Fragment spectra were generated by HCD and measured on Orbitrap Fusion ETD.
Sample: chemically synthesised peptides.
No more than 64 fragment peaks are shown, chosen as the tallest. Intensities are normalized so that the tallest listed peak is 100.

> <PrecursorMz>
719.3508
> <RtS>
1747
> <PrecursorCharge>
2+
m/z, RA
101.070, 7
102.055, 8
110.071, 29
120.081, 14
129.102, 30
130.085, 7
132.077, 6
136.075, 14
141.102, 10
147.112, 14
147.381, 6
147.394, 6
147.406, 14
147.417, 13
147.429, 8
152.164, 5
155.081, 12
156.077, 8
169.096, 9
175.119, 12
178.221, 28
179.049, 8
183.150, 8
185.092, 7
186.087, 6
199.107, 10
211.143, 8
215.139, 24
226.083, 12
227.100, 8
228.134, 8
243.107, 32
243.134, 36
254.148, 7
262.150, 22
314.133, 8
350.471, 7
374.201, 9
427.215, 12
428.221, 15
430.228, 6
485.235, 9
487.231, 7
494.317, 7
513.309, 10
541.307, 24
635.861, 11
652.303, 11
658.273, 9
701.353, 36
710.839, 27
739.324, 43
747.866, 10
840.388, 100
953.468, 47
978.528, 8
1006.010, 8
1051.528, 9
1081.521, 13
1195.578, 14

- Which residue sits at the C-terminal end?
  Arginine, i.e. R.

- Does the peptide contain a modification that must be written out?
  Modifications to report: none.

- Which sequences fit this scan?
  IENQLTSNFESR (99%)

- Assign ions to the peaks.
  175.119,y1
262.150,y2
652.303,y5
840.388,y7
953.468,y8
1081.521,y9
1195.578,y10
243.134,b2
485.235,b4
215.139,a2
710.839,prec-NH3++
243.107,int. NQ
430.228,int. QLTS
101.070,immonium Q
102.055,immonium E
120.081,immonium F

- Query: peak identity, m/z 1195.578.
  m/z 1195.578 represents y10, namely the last 10 residues (NQLTSNFESR), charge 1+.